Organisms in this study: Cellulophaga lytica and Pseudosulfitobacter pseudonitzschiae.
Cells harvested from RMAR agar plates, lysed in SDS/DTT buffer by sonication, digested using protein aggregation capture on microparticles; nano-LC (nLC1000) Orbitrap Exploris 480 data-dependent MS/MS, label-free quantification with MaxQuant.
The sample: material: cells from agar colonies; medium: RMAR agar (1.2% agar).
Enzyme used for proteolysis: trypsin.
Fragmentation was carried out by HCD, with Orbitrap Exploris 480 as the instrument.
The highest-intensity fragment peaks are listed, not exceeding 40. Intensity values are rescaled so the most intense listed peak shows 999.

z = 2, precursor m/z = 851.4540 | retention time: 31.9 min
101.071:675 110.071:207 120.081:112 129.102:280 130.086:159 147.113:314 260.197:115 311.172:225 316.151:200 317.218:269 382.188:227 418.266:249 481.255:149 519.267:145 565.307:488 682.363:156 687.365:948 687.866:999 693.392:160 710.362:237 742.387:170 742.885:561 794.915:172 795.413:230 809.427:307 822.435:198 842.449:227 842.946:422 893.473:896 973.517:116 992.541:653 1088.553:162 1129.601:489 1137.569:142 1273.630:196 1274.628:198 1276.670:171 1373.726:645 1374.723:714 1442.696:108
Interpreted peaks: 147.113 y1 | 260.197 y2 | 317.218 y3 | 418.266 y4 | 693.392 y6 | 822.435 y7 | 893.473 y8 | 992.541 y9 | 1129.601 y10 | 565.307 y10^2 | 1276.670 y11 | 1373.726 y12 | 687.365 y12^2 | 794.915 y14^2 | 710.362 b6 | 809.427 b7 | 1137.569 b10 | 1442.696 b13 | 129.102 y1-H2O | 130.086 y1-NH3 | 742.387 y13-H2O^2 | 742.885 y13-NH3^2 | 311.172 b3-H2O | 682.363 a6 | 842.449 precursor-H2O^2 | 842.946 precursor-NH3^2 | 382.188 int. PFH | 481.255 int. PFHV | 101.071 immonium Q | 110.071 immonium H | 120.081 immonium F | 687.866 y12^2 isotope | 795.413 y14^2 isotope | 1374.723 y12 isotope
Proposed peptide: LSQPFHVAEQFTGLK [99%]
Error: +2.8 ppm
Intensity explained: 92%
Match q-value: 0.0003
Protein: ATP synthase subunit beta (atpD, F0RER9)
Neutral mass: 1700.893 Da
Order taken from the database: S2-Q3